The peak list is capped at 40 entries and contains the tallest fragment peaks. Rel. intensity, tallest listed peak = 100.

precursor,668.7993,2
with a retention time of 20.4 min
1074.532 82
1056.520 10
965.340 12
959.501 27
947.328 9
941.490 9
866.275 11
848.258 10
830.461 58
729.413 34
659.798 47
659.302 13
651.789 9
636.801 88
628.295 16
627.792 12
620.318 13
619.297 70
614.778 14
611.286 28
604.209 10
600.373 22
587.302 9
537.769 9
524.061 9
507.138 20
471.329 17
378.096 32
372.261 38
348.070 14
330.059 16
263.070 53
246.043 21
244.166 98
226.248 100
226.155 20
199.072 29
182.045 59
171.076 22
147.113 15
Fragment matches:
m/z 147.113: y1
m/z 244.166: y2
m/z 372.261: y3
m/z 471.329: y4
m/z 600.373: y5
m/z 729.413: y6
m/z 830.461: y7
m/z 959.501: y8
m/z 1074.532: y9
m/z 537.769: y9 2+
m/z 611.286: y10 2+
m/z 263.070: b2
m/z 378.096: b3
m/z 507.138: b4
m/z 866.275: b7
m/z 965.340: b8
m/z 226.155: y2-H2O
m/z 941.490: y8-H2O
m/z 1056.520: y9-H2O
m/z 199.072: b2-CH4SO
m/z 848.258: b7-H2O
m/z 947.328: b8-H2O
m/z 636.801: precursor-CH4SO 2+
m/z 659.798: precursor-H2O 2+
Rank 1: DM(+15.99)DETEEVKPK - 99%
PTMs: oxidation on M2
Theoretical neutral mass: 1335.5864 Da
Precursor mass error: -1.8 ppm
Intensity explained: 66%
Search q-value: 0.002

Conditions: The biological source of the sample is Arabidopsis thaliana. Experimental condition: strain: Col-0; genotype: wild type; material: shoot; treatment: abscisic acid (ABA); dose: 50 µM; time: 90 min; extract: phosphopeptide enrichment (HAMMOC). enzyme=trypsin. Spectra from Q Exactive, fragmentation method HCD.